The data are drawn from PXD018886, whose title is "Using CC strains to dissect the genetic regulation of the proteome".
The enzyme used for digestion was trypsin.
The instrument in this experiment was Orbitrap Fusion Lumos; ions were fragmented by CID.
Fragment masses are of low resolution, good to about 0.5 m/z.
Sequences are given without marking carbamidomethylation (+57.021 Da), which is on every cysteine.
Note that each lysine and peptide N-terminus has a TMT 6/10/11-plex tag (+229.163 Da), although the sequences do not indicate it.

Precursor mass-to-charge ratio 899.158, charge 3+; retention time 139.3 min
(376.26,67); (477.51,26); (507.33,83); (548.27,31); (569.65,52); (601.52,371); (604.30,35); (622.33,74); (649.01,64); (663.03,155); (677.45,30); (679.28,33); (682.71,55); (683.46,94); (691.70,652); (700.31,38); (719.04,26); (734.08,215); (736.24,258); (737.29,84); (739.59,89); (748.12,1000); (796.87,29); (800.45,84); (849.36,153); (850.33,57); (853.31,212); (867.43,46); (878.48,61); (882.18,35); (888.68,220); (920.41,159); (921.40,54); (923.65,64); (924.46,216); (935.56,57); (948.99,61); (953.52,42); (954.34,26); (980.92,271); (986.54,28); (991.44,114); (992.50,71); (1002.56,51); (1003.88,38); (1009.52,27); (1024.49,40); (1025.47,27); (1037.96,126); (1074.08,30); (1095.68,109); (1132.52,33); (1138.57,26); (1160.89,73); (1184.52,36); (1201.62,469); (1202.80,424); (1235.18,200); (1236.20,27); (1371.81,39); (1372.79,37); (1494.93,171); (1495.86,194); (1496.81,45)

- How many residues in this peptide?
  The peptide is 20 residues long.

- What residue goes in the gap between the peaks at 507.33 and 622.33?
  The gap equals 115.00 and corresponds to aspartate (D), which has a residue mass of 115.03.

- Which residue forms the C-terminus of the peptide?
  Lysine (K)

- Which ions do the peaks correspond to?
  376.26 -> y1; 507.33 -> y2; 601.52 -> y9^2+; 604.30 -> y3-H2O; 622.33 -> y3; 663.03 -> b9^2+; 677.45 -> y11-H2O^2+; 691.70 -> b10^2+; 700.31 -> b3; 736.24 -> y4; 737.29 -> y4 isotope; 748.12 -> b11^2+; 849.36 -> y5; 850.33 -> y5 isotope; 853.31 -> b13^2+; 888.68 -> b14^2+; 920.41 -> y6; 924.46 -> b15^2+; 953.52 -> b6; 954.34 -> b6 isotope; 980.92 -> b16^2+; 991.44 -> y7; 992.50 -> y7 isotope; 1024.49 -> b7; 1025.47 -> b7 isotope; 1037.96 -> b17^2+; 1138.57 -> b8; 1201.62 -> y9; 1202.80 -> y9 isotope; 1371.81 -> y11; 1372.79 -> y11 isotope

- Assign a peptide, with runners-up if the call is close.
  HFWGPVANWGLPIAAINDMK (near certain)